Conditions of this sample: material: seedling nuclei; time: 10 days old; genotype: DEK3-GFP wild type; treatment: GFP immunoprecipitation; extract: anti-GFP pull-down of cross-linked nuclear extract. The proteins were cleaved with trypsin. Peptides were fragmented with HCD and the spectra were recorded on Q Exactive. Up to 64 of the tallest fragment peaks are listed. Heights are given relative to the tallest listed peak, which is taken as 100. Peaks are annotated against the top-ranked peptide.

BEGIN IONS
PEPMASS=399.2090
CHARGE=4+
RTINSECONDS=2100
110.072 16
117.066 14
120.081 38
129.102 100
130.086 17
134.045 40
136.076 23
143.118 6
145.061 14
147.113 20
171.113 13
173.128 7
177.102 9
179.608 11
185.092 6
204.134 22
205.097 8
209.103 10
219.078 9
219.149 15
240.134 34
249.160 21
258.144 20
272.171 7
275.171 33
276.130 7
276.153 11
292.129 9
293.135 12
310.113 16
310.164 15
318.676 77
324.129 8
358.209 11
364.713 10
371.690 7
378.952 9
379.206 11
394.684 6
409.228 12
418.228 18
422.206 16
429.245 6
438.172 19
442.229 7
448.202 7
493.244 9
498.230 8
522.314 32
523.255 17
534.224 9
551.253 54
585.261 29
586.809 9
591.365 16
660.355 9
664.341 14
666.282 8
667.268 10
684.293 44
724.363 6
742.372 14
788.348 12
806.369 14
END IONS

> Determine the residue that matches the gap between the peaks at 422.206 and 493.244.
The gap amounts to 71.038; the matching residue is alanine (A) at residue mass 71.037.

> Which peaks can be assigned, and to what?
- y1 +K, 147.113
- y2 +G, 204.134
- y3 +A, 275.171
- y4 +M(ox), 422.206
- y5 +A, 493.244
- y8 +PSE, 806.369
- b4, 418.228
- b6 +LE, 660.355
- b11^2, 586.809
- b14^2 +M(ox)AG, 724.363
- y1-H2O, 129.102
- y1-NH3, 130.086
- y3-NH3, 258.144
- y4-CH4SO, 358.209
- y5-CH4SO, 429.245
- y8-CH4SO, 742.372
- y8-H2O^2, 394.684
- y10-H2O^2, 523.255
- EKPS internal, 442.229

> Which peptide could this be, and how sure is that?
KTTSLEKPSEAM(ox)AGK
P(correct): 99%
Also possible: -